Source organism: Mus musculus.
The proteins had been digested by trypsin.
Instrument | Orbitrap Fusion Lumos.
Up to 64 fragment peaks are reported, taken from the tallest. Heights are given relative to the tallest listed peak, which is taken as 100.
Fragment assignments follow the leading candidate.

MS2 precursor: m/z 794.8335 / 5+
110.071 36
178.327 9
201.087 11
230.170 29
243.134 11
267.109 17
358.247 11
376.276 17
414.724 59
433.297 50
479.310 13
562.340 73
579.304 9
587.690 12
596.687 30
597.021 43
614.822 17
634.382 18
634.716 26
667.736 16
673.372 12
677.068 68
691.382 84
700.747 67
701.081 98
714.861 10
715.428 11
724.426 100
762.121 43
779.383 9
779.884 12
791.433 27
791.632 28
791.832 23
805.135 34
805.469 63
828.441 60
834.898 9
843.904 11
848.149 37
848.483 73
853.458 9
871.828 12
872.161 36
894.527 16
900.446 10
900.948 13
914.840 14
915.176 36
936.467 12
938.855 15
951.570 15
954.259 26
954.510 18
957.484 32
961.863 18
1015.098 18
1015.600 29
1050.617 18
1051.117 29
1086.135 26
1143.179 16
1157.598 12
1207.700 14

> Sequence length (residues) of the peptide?
Length: 27 residues.

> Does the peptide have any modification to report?
Yes. Modification(s): a TMT 6/10/11-plex tag on the N-terminus, a TMT 6/10/11-plex tag on K1, a TMT 6/10/11-plex tag on K7 and a TMT 6/10/11-plex tag on K27.

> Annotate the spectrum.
{"376.276": "y1", "433.297": "y2", "562.340": "y3", "691.382": "y4", "828.441": "y5", "414.724": "y5^2", "957.484": "y6", "1157.598": "y8", "579.304": "y8^2", "614.822": "y9^2", "714.861": "y11^2", "779.383": "y12^2", "843.904": "y13^2", "900.446": "y14^2", "358.247": "b2^2", "479.310": "b4^2", "894.527": "b9^2", "596.687": "b9^3", "634.382": "b10^3", "1015.098": "b11^2", "677.068": "b11^3", "1050.617": "b12^2", "700.747": "b12^3", "1086.135": "b13^2", "724.426": "b13^3", "762.121": "b14^3", "805.135": "b15^3", "848.149": "b16^3", "871.828": "b17^3", "914.840": "b18^3", "673.372": "y4-H2O", "834.898": "y13-H2O^2", "791.433": "precursor-NH3^5", "201.087": "internal EA", "243.134": "internal IE", "267.109": "internal EH", "110.071": "immonium H", "230.170": "whole tag", "597.021": "b9^3 13C", "634.716": "b10^3 13C", "701.081": "b12^3 13C", "779.884": "y12^2 13C", "791.632": "precursor-NH3^5 13C", "791.832": "precursor-NH3^5 13C2", "805.469": "b15^3 13C", "848.483": "b16^3 13C", "900.948": "y14^2 13C", "915.176": "b18^3 13C", "1015.600": "b11^2 13C", "1051.117": "b12^2 13C"}

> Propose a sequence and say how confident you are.
[+229.1629]-K[+229.1629]QIEQEK[+229.1629]SELQAALEEAEASLEHEEGK[+229.1629] (prob. 99%)

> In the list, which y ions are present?
y1, y2, y3, y4, y5, y6, y8, y9, y11, y12, y13 and y14.